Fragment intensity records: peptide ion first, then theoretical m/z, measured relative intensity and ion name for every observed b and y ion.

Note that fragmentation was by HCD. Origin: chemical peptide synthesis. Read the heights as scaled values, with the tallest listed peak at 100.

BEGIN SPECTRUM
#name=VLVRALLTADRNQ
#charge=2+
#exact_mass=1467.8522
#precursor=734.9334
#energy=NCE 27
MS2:
(147.076 17) = y1+
(213.160 16) = b2+
(261.119 8) = y2+
(417.220 100) = y3+
(468.329 19) = b4+
(532.247 5) = y4+
(539.366 6) = b5+
(579.323 4) = y10++
(603.284 7) = y5+
(604.877 43) = b11++
(628.857 6) = y11++
(652.450 9) = b6+
(661.899 44) = b12++
(704.332 14) = y6+
(765.535 15) = b7+
(817.416 13) = y7+
(866.582 5) = b8+
(930.500 11) = y8+
(937.619 8) = b9+
(1001.537 16) = y9+
(1052.646 64) = b10+
END SPECTRUM

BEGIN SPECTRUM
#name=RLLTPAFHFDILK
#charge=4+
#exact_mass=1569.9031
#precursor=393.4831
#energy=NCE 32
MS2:
(147.113 27) = y1+
(242.666 2) = b4++
(260.197 15) = y2+
(270.192 62) = b2+
(363.203 5) = y9+++
(373.281 7) = y3+
(383.277 100) = b3+
(386.721 15) = y6++
(460.255 6) = y7++
(484.324 11) = b4+
(488.308 7) = y4+
(495.774 7) = y8++
(544.300 8) = y9++
(635.376 12) = y5+
(772.435 8) = y6+
(919.504 5) = y7+
(990.541 4) = y8+
END SPECTRUM

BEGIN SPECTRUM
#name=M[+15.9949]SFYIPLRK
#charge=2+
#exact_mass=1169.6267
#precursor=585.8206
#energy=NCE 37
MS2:
(147.113 2) = y1+
(235.075 38) = b2+
(257.179 2) = y4++
(303.214 4) = y2+
(382.143 42) = b3+
(416.298 3) = y3+
(513.351 100) = y4+
(545.206 4) = b4+
(626.435 34) = y5+
(789.498 41) = y6+
(936.567 21) = y7+
(1023.599 10) = y8+
END SPECTRUM

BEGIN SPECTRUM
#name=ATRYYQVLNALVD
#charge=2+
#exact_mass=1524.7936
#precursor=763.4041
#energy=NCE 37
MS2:
(233.113 28) = y2+
(329.193 13) = b3+
(392.193 22) = b6++
(441.727 26) = b7++
(492.257 7) = b4+
(498.269 16) = b8++
(555.291 7) = b9++
(590.809 71) = b10++
(655.320 9) = b5+
(783.378 78) = b6+
(882.447 100) = b7+
(995.531 44) = b8+
(1109.574 49) = b9+
(1180.611 59) = b10+
(1293.695 19) = b11+
END SPECTRUM

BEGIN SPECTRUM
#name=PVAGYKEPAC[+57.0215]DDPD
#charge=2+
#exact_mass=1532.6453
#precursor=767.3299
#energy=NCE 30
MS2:
(197.128 24) = b2+
(231.098 100) = y2+
(268.166 8) = b3+
(325.187 4) = b4+
(346.124 8) = y3+
(488.250 4) = b5+
(594.771 4) = b11++
(616.345 6) = b6+
(652.285 14) = b12++
(745.388 20) = b7+
(789.272 13) = y7+
(913.478 6) = b9+
(1046.410 5) = y9+
(1188.535 4) = b11+
(1266.494 5) = y11+
(1303.562 30) = b12+
(1337.531 14) = y12+
END SPECTRUM

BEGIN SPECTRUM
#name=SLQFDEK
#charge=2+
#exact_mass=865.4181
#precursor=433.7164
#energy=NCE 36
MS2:
(147.113 73) = y1+
(201.123 41) = b2+
(276.155 100) = y2+
(329.182 3) = b3+
(391.182 58) = y3+
(538.251 44) = y4+
(666.309 23) = y5+
END SPECTRUM

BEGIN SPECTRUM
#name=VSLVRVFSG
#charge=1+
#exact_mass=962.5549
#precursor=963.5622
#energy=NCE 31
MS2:
(300.192 37) = b3+
(399.260 29) = b4+
(555.361 100) = b5+
(565.309 19) = y5+
(654.430 29) = b6+
(888.530 23) = b8+
END SPECTRUM